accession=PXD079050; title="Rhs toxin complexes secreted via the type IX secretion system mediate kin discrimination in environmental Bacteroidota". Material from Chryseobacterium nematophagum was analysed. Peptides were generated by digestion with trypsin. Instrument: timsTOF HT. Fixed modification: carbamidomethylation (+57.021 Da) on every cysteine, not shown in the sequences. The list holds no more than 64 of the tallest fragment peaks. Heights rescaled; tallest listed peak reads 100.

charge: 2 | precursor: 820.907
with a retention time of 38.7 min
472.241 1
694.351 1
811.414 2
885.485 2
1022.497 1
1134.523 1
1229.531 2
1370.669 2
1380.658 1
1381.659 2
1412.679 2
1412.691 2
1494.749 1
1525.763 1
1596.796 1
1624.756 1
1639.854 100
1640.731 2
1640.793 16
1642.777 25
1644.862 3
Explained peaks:
472.241  b4
694.351  y7
1022.497  y11
1412.679  y14
1525.763  y15
1640.793  prec
Interpretation: DLKDFGDGVGFGTNAK (confidence 90%)
Modified residues: none | Formula: C72H109N19O25 | Calculated monoisotopic mass: 1639.7842 Da | Share of listed intensity explained: 14% | Cleavages seen: 5 of 15 | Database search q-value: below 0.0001 | Protein's organism: Chryseobacterium nematophagum | Order not shown by the fragments: K3-D4, G6-V9, G10-K16